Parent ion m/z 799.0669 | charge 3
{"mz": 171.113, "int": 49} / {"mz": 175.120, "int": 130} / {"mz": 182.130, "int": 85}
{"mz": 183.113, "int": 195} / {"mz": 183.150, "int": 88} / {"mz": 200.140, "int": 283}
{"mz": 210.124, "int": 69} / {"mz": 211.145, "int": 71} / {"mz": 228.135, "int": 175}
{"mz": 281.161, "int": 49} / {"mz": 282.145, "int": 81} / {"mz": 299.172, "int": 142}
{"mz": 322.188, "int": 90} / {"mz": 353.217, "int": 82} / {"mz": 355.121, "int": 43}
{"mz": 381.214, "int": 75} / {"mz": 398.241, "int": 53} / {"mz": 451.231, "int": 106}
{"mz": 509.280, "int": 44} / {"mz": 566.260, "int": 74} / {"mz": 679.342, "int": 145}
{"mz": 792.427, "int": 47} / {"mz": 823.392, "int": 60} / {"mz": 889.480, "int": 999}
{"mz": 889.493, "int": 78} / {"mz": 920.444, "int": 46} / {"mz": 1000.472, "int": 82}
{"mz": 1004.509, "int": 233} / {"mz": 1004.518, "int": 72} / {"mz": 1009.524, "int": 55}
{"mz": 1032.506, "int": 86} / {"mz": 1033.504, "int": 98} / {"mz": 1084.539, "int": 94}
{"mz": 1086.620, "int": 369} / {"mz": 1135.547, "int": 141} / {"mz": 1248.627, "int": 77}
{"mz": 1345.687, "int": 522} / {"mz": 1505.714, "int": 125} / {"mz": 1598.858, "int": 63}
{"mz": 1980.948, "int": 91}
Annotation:
175.120: y1
322.188: y2
451.231: y3
566.260: y4
679.342: y5
792.427: y6
889.480: y7
1004.509: y8
1135.547: y9
1248.627: y10
1345.687: y11
1505.714: y12
1084.539: y19 2+
228.135: b2
299.172: b3
398.241: b4
1980.948: y17-NH3
210.124: b2-H2O
281.161: b3-H2O
282.145: b3-NH3
381.214: b4-NH3
1032.506: b10-H2O
200.140: a2
171.113: internal VA
183.150: internal PL-CO
211.145: internal PL
355.121: internal GHC(+57.02)
1033.504: b10-H2O isotope
Assignment: QVAVQVAGHC(+57.02)PLMDPILDEFR, probability 0.99
Calculated mass: 2394.1824 Da
Mass error: -1.5 ppm
Matched intensity: 77%
Cleavages seen: 15 of 20
Taxon: Streptomyces rimosus
Precursor neutral mass: 2394.179 Da

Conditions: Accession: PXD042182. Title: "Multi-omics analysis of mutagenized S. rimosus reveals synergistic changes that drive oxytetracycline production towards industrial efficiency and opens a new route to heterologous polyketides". The analysed material came from Streptomyces rimosus subsp. rimosus. Recorded for this sample: material: cells. The digestion used trypsin. Run on Q Exactive HF. Fragment peaks have been charge-reduced to 1+ wherever their charge could be determined.